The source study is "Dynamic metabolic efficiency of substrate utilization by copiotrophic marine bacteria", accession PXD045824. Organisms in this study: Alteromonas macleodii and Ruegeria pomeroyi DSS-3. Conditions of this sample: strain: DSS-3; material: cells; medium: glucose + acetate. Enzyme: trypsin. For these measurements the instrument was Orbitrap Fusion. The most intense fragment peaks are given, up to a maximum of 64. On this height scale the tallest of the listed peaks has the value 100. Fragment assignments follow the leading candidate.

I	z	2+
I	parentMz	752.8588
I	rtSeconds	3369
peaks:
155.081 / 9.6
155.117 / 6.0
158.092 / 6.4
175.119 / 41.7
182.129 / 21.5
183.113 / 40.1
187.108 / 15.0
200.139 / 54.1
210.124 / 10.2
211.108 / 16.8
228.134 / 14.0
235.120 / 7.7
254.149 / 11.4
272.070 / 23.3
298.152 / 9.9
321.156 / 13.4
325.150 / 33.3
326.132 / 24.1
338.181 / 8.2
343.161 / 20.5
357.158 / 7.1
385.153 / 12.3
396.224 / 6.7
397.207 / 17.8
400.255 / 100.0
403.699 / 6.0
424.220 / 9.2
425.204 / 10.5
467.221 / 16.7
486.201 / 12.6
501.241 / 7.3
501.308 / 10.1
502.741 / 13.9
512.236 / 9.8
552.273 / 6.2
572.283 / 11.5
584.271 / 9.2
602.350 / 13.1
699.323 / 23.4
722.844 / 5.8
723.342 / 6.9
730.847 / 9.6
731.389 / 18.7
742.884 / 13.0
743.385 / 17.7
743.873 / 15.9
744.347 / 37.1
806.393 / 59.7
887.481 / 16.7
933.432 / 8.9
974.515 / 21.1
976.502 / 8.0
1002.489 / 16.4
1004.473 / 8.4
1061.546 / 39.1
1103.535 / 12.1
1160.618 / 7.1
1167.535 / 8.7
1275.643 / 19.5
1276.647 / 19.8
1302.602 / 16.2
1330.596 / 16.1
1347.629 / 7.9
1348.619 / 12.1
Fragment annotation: 175.119 y1 +R, 338.181 y2 +Y, 501.241 y3 +Y, 572.283 y4 +A, 806.393 y6 +PH, 403.699 y6^2+, 272.070 b2 +C(cam)Q(-nh3), 385.153 b3 +L, 486.201 b4 +T, 699.323 b6 +GR, 933.432 b8 +PH, 467.221 b8^2+, 1004.473 b9 +A, 502.741 b9^2+, 1167.535 b10 +Y, 584.271 b10^2+, 1330.596 b11 +Y, 158.092 y1-NH3, 321.156 y2-NH3, 1002.489 y8-NH3, 1103.535 y9-NH3, 552.273 y9-NH3^2+, 357.158 a3, 1302.602 a11, 744.347 precursor-NH3^2+
Interpretation: C(cam)Q(-nh3)LTGRPHAYYR
Estimated probability: 75%
Other possibilities: none of these (25%)